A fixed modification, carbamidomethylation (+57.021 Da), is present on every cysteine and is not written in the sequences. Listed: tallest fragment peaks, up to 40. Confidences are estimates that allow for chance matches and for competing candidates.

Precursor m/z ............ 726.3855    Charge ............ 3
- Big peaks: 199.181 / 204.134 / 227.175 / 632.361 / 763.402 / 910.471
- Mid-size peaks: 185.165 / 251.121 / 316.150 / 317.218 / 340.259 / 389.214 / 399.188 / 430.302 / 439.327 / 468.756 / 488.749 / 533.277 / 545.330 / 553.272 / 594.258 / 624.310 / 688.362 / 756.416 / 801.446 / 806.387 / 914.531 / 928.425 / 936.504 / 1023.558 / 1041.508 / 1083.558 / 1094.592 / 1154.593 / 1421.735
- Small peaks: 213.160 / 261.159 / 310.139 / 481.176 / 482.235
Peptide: ILIVDDSPTEALFMSDLLGK (prob. 99%)
Chemical formula: C98H161N21O32S; Calculated mass: 2176.1337 Da; Bonds covered: 13 of 19; Protein match: Response regulator (pilH, Q0KDN6); Taxon: Cupriavidus necator; Order not fixed by the main ion series: D5-S7, P8-E10, G19-K20
Labelled peaks:
IV-28 internal 185.165
a2 199.181
y2 204.134
IV internal 213.160
b2 227.175
LF internal 261.159
SDL internal 316.150
y3 317.218
b3 340.259
PTEA internal 399.188
y4 430.302
b4 439.327
FMSD internal 481.176
y5 545.330
y6 632.361
b7 756.416
y7 763.402
y8 910.471
b9-18 936.504
y9 1023.558
b10 1083.558
y10 1094.592
b11 1154.593
y13 1421.735
Probably co-isolated: FGVSAAAMAVAAAPGAGGAAAAEEQTEFNVILAEVGANK (5+, m/z 727.17): y4 389.214, y7 688.362, y8 801.446, b9 806.387, y9 914.531

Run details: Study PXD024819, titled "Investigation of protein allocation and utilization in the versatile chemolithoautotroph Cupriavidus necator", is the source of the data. The origin of the sample is Cupriavidus necator H16. Sample conditions: strain: H16 (DSM 428); genome: GCA_000009285.2; material: whole cells; setting: chemostat steady state; medium: minimal medium, ammonium limitation (fructose carbon source); dilution rate: 0.20 per hour. Protein cleavage by trypsin. Setup: Q Exactive HF, HCD.